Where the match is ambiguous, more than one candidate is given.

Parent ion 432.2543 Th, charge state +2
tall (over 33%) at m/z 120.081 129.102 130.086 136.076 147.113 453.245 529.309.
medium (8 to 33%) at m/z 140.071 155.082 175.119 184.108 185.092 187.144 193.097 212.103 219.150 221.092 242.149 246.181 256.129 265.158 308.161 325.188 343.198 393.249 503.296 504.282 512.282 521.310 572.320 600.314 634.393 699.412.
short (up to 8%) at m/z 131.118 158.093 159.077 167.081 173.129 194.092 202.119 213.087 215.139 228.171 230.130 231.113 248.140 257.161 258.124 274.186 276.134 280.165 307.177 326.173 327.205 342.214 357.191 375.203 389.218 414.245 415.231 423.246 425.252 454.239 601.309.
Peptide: QTIQFVK (prob. 99%)
Monoisotopic mass: 862.4913 Da
Mass error: +3.2 ppm
Explained intensity: 52%
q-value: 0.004
From protein: Inosine-5'-monophosphate dehydrogenase (guaB, Q73JB0)
Neutral mass: 862.494 Da
Residues whose order the peaks leave open: Q1-T2
Fragment ions: 147.113 [y1], 130.086 [y1-17], 453.245 [b4-18], 120.081 [immonium F], 129.102 [y1-18], 504.282 [y4-17], 246.181 [y2], 242.149 [internal IQ], 212.103 [b2-18], 600.314 [b5-18], 393.249 [y3], 521.310 [y4], 325.188 [b3-18], 503.296 [y4-18], 634.393 [y5], 343.198 [b3], 187.144 [internal TI-28], 276.134 [internal QF], 389.218 [internal IQF], 375.203 [internal QFV], 248.140 [internal QF-28], 213.087 [b2-17], 202.119 [a2], 423.246 [prec-18^2], 228.171 [y2-18], 326.173 [b3-17], 215.139 [internal TI]

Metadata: Organism of origin: Treponema denticola ATCC 35405. Sample conditions: strain: ATCC 35405. Protease for the digest: trypsin. Acquisition was done on Q Exactive.